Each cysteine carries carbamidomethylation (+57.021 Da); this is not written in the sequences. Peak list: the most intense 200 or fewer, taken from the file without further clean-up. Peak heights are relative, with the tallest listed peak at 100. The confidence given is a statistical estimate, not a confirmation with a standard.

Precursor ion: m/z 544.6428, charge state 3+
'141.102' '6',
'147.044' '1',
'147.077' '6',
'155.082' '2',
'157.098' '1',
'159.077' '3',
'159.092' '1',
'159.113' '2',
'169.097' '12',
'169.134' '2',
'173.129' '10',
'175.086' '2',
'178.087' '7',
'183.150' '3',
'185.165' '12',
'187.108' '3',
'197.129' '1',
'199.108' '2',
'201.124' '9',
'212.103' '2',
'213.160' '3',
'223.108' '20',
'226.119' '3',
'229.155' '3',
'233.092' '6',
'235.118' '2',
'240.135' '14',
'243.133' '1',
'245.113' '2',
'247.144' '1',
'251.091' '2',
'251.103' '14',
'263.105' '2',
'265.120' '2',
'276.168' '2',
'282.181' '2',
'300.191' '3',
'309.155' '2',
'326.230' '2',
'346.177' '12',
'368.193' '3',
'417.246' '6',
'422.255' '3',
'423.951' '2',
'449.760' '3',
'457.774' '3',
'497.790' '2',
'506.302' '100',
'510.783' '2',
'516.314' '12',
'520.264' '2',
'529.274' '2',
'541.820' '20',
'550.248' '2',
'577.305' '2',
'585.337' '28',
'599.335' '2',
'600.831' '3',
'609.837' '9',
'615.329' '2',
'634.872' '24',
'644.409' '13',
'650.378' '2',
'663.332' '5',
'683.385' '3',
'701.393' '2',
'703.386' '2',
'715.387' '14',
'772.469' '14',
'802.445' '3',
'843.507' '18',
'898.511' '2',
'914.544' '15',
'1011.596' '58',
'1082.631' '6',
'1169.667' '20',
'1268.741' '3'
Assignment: YSIVSAPAAQKVREL (confidence 99%)
Formula: C73H122N20O22; Calculated mass: 1630.9043 Da; Precursor mass error: +1.4 ppm; Backbone bonds with an ion: 11 of 14; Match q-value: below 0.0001; Source protein: D-glutamate cyclase, mitochondrial (Dglucy, Q8BH86); Protein positions: 285-299; Measured neutral mass: 1630.907 Da; Stretches of unproven order: Y1-S2, R13-L15
Matched peaks: 417.246 is y3; 516.314 is y4; 644.409 is y5; 772.469 is y6; 843.507 is y7; 422.255 is y7^2+; 914.544 is y8; 457.774 is y8^2+; 1011.596 is y9; 506.302 is y9^2+; 1082.631 is y10; 541.820 is y10^2+; 1169.667 is y11; 585.337 is y11^2+; 1268.741 is y12; 634.872 is y12^2+; 251.103 is b2; 243.133 is y2-H2O; 497.790 is y9-NH3^2+; 233.092 is b2-H2O; 346.177 is b3-H2O; 599.335 is b12-H2O^2+; 223.108 is a2; 141.102 is AP-CO internal; 159.077 is SA internal; 159.113 is VS-CO internal; 169.097 is AP internal; 173.129 is SI-CO internal; 185.165 is IV-CO internal; 187.108 is VS internal; 201.124 is SI internal; 213.160 is IV internal; 240.135 is APA internal; 282.181 is SIV-H2O internal; 300.191 is SIV internal; 368.193 is PAAQ internal

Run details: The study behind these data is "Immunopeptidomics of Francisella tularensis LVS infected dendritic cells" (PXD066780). A protease was not used on the sample before the peptides were measured. Mass spectrometer used: Q Exactive.